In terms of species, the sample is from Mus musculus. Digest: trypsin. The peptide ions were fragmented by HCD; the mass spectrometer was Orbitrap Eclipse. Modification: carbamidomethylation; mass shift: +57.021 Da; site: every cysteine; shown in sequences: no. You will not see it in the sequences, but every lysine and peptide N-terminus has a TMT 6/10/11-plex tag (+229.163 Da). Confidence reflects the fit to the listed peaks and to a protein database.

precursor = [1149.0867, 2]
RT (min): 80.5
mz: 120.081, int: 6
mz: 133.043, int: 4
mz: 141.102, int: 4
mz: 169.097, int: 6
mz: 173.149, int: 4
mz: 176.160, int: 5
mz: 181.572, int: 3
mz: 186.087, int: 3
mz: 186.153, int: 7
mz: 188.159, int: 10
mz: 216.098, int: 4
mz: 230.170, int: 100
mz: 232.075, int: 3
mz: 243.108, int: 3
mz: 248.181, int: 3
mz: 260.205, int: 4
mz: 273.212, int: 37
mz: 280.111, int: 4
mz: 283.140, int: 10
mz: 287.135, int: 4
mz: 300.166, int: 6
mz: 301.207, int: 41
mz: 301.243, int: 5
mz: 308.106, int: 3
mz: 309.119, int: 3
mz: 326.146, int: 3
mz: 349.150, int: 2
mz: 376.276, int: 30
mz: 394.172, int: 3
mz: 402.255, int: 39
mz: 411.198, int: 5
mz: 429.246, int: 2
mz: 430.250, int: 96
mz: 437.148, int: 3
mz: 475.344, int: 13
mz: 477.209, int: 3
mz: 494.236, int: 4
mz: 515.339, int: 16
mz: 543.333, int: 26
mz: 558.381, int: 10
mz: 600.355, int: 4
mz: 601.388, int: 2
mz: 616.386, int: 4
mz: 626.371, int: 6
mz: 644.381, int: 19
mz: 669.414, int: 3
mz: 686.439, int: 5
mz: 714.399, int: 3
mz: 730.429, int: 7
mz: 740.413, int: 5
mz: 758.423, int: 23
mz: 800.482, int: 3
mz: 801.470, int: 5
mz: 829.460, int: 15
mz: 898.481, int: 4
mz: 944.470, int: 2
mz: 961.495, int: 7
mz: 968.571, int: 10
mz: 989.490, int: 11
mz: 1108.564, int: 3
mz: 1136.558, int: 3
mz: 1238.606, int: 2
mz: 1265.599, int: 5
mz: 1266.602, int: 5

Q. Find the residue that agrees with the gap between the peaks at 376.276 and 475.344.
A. The peaks are 99.068 apart, matching valine (V) with residue mass 99.068.

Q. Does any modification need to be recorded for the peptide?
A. Reportable modification: yes; oxidation on M14.

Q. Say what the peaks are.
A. [(376.276, "y1 +K"), (475.344, "y2 +V"), (301.207, "b1 +A"), (430.250, "b2 +E"), (543.333, "b3 +I"), (644.381, "b4 +T"), (758.423, "b5 +N"), (829.460, "b6 +A"), (989.490, "b7 +C"), (1136.558, "b8 +F"), (1265.599, "b9 +E"), (558.381, "y3-CH4SO"), (686.439, "y4-CH4SO"), (800.482, "y5-CH4SO"), (968.571, "y7-CH4SO"), (626.371, "b4-H2O"), (740.413, "b5-H2O"), (273.212, "a1"), (402.255, "a2"), (515.339, "a3"), (616.386, "a4"), (730.429, "a5"), (801.470, "a6"), (961.495, "a7"), (1108.564, "a8"), (141.102, "internal PA-CO"), (169.097, "internal PA"), (186.087, "internal NA"), (216.098, "internal TN"), (232.075, "internal AC"), (243.108, "internal NQ"), (280.111, "internal CF-CO"), (283.140, "internal PAN"), (287.135, "internal TNA"), (308.106, "internal CF"), (411.198, "internal PANQ"), (437.148, "internal CFE"), (120.081, "immonium F"), (133.043, "immonium C(cam)"), (230.170, "tag ion"), (1266.602, "b9 iso1")]

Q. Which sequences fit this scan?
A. AEITNACFEPANQM[Oxidation]VK
Certainty: 95%